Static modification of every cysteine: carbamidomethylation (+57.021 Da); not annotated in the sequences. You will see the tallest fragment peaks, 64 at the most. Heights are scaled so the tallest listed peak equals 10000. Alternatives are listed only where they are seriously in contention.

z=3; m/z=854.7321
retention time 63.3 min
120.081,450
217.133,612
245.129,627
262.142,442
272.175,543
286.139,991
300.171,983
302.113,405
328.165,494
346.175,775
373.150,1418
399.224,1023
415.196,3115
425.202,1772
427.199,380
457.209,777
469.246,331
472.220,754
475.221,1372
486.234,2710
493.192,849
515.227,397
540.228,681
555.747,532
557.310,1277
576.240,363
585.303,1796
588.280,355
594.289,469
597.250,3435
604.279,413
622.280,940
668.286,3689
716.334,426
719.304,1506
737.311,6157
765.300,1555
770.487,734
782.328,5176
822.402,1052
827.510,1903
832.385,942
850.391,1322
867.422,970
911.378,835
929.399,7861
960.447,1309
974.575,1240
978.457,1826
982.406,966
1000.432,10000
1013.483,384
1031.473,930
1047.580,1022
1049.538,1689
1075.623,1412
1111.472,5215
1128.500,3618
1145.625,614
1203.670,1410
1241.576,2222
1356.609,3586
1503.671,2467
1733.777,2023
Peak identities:
120.08: immonium F
217.13: int PF-CO
245.13: int PF
262.14: y_2
272.18: a_2
286.14: int DAV
300.17: b_2
302.11: int WD
328.17: int PFT-H2O
346.18: int PFT
373.15: int WDA
415.20: b_3
425.20: y_3
472.22: int WDAV
475.22: int PFTE
486.23: b_4
493.19: int TEFD
540.23: y_4
555.75: y_10-H2O^2
557.31: a_5
585.30: b_5
597.25: y_5
668.29: y_6
737.31: int PFTEFD
765.30: y_7-NH3
782.33: y_7
911.38: y_8-H2O
929.40: y_8
1000.43: y_9
1111.47: y_10-NH3
1128.50: y_10
1241.58: y_11
1356.61: y_12
1503.67: y_13
1733.78: y_15
Leading candidate: LWDAVPFTEFDLQAFNAGDYDK - confident
Modified residues: none
Chemical formula: C120H164N26O37
Monoisotopic mass: 2561.1751 Da
Precursor error: -0.2 ppm
Intensity explained: 75%
Bond coverage: 17 of 21
Protein: Alpha-1,4 glucan phosphorylase (PPAR00522_LOCUS10682, A0A7S0V133)

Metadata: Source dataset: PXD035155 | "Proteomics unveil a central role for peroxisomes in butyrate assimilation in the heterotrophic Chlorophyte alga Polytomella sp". Sample organism: Polytomella sp. SAG 198.80. Cleavage enzyme: trypsin. Measured on Q Exactive HF.